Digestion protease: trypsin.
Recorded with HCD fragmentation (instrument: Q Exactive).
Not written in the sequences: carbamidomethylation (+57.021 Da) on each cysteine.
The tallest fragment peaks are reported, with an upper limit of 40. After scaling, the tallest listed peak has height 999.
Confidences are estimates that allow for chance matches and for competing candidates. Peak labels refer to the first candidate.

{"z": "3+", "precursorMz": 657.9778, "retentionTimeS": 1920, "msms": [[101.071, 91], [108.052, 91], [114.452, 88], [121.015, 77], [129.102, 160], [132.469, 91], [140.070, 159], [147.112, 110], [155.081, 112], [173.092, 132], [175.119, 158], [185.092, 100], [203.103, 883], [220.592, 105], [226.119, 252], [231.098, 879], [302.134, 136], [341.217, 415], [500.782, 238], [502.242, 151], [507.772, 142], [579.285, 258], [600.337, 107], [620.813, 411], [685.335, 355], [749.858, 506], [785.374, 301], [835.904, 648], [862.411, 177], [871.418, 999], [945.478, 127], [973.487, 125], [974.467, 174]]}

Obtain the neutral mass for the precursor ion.
It comes to 1970.912 Da, via (m/z − 1.00728) × 3.

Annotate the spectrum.
y(1)+ +R	175.119
y(5)+	600.337
y(8)++ +ERE	507.772
y(10)++ +PE	620.813
y(11)++ +E	685.335
y(12)++ +E	749.858
y(13)++ +A	785.374
y(14)++ +T	835.904
y(15)++ +A	871.418
b(2)+ +TE	231.098
b(3)+ +A	302.134
y(15)-H2O++	862.411
a(2)+	203.103
int(AT-H2O)	155.081
int(AT)	173.092
imm. Q	101.071

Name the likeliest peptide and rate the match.
TEATAEEPEEREQVTPR
Est. probability: 99%
Competing matches: n/a